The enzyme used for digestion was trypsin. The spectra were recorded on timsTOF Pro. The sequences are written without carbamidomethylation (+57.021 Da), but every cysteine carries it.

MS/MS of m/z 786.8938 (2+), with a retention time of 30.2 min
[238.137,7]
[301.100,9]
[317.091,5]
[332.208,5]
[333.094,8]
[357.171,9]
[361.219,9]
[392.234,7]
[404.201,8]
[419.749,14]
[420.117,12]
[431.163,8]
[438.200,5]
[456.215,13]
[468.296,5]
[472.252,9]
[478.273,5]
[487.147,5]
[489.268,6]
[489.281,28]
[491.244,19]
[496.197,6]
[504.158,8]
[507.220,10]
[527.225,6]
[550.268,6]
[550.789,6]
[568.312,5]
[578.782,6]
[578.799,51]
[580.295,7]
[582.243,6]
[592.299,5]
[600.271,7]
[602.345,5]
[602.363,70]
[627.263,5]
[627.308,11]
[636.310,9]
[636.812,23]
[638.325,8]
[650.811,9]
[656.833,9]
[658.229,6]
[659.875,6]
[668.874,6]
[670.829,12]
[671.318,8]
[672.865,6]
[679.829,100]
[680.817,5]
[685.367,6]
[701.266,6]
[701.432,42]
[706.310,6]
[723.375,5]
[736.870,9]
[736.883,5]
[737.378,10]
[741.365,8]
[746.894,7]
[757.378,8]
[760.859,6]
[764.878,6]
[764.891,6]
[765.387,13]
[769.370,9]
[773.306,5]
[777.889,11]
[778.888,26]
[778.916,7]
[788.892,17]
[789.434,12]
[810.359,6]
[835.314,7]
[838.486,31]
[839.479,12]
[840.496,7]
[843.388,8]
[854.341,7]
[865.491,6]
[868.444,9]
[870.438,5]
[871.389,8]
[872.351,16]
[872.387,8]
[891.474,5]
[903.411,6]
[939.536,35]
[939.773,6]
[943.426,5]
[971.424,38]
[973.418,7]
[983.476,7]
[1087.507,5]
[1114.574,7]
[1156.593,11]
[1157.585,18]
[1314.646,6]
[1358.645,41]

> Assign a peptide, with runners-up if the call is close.
TISDGCTHVLQVSR
Confidence in the match: firm, 99%

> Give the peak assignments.
361.219 is y(3), 419.749 is y(7)^2, 420.117 is internal-SDGC, 456.215 is b(5)-18, 472.252 is y(4)-17, 489.281 is y(4), 578.799 is y(10)^2, 602.363 is y(5), 627.308 is y(11)-18^2, 636.310 is y(11)^2, 670.829 is y(12)-18^2, 671.318 is y(12)-17^2, 679.829 is y(12)^2, 701.432 is y(6), 777.889 is precursor-18^2, 838.486 is y(7), 854.341 is b(8)-18, 872.351 is b(8), 939.536 is y(8), 943.426 is a(9), 971.424 is b(9), 1156.593 is y(10), 1358.645 is y(12)

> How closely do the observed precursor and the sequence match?
The theoretical value, m/z 786.8936, yields a relative error of +0.3 ppm.

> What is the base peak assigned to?
The ion observed at m/z 679.829 is y(12)^2. It represents the last 12 residues (SDGCTHVLQVSR), charge 2+.

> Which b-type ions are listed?
b8 and b9.